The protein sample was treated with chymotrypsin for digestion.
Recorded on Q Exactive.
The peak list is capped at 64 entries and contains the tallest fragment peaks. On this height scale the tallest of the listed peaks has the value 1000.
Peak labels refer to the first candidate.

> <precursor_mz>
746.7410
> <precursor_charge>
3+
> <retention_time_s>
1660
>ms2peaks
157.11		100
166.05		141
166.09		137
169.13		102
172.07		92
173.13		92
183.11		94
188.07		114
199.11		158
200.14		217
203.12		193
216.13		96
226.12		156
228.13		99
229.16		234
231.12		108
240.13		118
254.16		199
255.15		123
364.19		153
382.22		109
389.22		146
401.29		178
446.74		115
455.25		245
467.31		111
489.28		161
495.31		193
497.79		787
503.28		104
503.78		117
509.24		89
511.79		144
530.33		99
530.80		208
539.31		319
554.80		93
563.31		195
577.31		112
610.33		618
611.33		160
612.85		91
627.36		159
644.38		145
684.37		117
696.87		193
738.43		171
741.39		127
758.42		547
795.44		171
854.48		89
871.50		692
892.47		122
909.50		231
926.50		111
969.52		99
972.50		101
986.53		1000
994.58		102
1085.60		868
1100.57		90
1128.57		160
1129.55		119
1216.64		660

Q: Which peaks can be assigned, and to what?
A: 401.29 = y3, 530.33 = y4, 644.38 = y5, 758.42 = y6, 871.50 = y7, 986.53 = y8, 1085.60 = y9, 1216.64 = y10, 254.16 = b2, 382.22 = b3, 495.31 = b4, 610.33 = b5, 738.43 = b6, 795.44 = b7, 909.50 = b8, 455.25 = b8²⁺, 511.79 = b9²⁺, 577.31 = b10²⁺, 684.37 = b12²⁺, 627.36 = y5-NH3, 741.39 = y6-NH3, 854.48 = y7-NH3, 969.52 = y8-NH3, 389.22 = b7-H2O²⁺, 892.47 = b8-NH3, 446.74 = b8-NH3²⁺, 503.28 = b9-NH3²⁺, 467.31 = a4, 172.07 = GN internal, 200.14 = NI-CO internal, 203.12 = MV-CO internal, 226.12 = PQ internal, 228.13 = NI internal, 231.12 = MV internal, 503.78 = b9-NH3²⁺+i

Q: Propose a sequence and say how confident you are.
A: RPQIDKGNIMVDLNNERLL
Estimated confidence: 0.99
Also possible: nothing close

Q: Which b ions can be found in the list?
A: b2, b3, b4, b5, b6, b7, b8, b9, b10 and b12.

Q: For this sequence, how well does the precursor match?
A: The m/z should be 746.7390 in theory, so the error is +2.7 ppm.

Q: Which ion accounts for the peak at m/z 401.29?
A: For m/z 401.29, the assignment is y3: the last 3 residues (RLL), charge 1+.

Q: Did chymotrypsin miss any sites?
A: missed=2; after L13 and L18.